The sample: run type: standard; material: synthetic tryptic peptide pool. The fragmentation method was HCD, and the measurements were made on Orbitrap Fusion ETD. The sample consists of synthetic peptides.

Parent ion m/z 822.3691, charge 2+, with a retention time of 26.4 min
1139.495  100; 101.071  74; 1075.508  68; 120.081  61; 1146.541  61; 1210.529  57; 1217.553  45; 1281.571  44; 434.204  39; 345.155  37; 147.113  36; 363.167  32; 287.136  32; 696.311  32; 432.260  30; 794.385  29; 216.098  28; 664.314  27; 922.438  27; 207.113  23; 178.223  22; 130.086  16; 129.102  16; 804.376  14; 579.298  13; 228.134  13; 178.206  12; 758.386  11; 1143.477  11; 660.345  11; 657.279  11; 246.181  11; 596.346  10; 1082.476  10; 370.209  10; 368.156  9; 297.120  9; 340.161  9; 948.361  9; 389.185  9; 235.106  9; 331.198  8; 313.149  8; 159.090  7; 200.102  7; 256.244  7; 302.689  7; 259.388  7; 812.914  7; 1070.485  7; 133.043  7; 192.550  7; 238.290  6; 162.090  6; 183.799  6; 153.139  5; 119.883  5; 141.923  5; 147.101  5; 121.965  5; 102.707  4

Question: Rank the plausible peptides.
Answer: FSQAAGC[Carbamidomethyl]QNTM[Oxidation]WVK
Certainty: confident, 99%

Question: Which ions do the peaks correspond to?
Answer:
- imm. Q, 101.07
- imm. F, 120.08
- y1-18, 129.10
- y1-17, 130.09
- imm. C(cam), 133.04
- y1, 147.11
- imm. W, 159.09
- internal QA, 200.10
- a2, 207.11
- internal SQ, 216.10
- b2, 235.11
- y2, 246.18
- internal SQA, 287.14
- b3-18, 345.16
- b3, 363.17
- y3, 432.26
- b4, 434.20
- y4, 579.30
- y12-18^2+, 696.31
- y6, 794.39
- y7, 922.44
- y9-64, 1075.51
- y8, 1082.48
- y9, 1139.50
- y10-64, 1146.54
- y10, 1210.53
- y11, 1281.57